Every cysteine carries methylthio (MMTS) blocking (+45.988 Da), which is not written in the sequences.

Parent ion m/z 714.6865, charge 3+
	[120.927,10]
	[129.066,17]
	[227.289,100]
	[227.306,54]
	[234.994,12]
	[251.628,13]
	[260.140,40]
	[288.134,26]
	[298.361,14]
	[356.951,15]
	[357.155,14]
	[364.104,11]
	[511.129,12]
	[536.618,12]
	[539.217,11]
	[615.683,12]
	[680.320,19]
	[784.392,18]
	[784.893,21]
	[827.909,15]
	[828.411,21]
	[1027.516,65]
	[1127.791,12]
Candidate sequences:
  TWSISPATGDVPHLSCLGVR	0.90
Modifications: only the fixed ones; Calculated mass: 2141.0398 Da; Explained intensity: 44%; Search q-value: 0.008; Residues the ladder does not order: T1-W2, S3-I4, P6-V11, P12-L14, S15-R20
What each peak is:
- 260.140: a2+
- 288.134: b2+
- 357.155: b3-H2O+
- 680.320: y6+
- 784.392: y15++
- 784.893: y15++ M+1
- 827.909: y16++
- 828.411: y16++ M+1
- 1027.516: y9+

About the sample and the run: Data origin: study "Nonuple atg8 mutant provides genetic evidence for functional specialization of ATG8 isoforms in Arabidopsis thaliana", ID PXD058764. The sample comes from Arabidopsis thaliana. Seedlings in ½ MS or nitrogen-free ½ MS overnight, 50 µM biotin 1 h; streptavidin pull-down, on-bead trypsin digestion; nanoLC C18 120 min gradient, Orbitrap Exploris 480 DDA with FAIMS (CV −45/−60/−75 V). Sample details: strain: Col-0; material: seedlings, 7-day-old; extract: streptavidin pull-down of biotinylated proteins, on-bead trypsin digest. Proteolysis: trypsin. MS instrument: Orbitrap Exploris 480 | fragmentation: HCD.